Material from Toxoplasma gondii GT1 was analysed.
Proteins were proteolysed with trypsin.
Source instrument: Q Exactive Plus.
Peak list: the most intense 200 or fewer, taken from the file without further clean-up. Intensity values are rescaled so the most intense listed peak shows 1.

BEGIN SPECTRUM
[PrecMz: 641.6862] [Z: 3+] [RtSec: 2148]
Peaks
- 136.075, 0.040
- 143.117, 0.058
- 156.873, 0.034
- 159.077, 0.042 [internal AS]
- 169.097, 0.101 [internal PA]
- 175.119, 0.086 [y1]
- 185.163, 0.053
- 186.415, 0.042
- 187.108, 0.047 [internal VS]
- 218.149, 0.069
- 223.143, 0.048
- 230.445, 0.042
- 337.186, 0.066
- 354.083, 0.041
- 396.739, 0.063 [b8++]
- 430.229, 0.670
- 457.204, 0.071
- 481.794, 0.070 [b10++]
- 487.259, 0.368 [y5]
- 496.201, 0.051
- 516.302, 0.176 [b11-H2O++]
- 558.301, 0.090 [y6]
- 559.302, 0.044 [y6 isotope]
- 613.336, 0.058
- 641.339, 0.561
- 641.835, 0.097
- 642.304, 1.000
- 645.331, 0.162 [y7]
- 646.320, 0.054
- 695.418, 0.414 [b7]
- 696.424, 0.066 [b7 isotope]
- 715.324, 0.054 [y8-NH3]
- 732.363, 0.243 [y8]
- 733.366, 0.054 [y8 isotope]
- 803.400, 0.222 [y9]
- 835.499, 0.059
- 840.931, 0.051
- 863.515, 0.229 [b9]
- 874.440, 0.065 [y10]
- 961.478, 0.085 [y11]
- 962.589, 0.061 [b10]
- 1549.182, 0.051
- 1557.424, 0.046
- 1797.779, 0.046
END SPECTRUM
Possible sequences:
  RPGASLLPAVSAASSAPASGR [0.99]
Modified residues: none; Precursor error: +1.8 ppm; Bond coverage: 11 of 20; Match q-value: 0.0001; Protein's organism: Toxoplasma gondii; Precursor neutral mass: 1922.037 Da